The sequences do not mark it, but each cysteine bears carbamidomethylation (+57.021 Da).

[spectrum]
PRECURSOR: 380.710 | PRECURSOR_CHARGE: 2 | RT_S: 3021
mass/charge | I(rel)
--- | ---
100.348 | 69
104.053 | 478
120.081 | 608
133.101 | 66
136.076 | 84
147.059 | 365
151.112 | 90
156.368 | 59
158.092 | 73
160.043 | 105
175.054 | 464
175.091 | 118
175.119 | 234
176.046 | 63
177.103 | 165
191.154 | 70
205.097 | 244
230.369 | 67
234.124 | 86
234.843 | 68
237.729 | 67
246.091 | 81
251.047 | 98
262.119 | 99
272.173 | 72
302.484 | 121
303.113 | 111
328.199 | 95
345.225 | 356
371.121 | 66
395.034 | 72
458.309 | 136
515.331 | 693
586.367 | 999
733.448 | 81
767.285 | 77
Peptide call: [+43.0058]-MAGALVR - 80% or [+43.0058]-MAGLAVR - 5%
The order of two neighbouring residues is in doubt.
What each peak is for the first candidate: {"586.367": "y6", "515.331": "y5", "104.053": "M immonium", "175.054": "b1", "147.059": "a1", "175.119": "y1", "458.309": "y4", "303.113": "b3", "246.091": "b2", "158.092": "y1-NH3"}

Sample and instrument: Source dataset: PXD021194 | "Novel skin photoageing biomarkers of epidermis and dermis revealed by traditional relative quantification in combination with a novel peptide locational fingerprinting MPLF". organism=Homo sapiens. The sample: material: skin epidermis. Protease for the digest: trypsin. Fragment spectra were generated by HCD and measured on Q Exactive.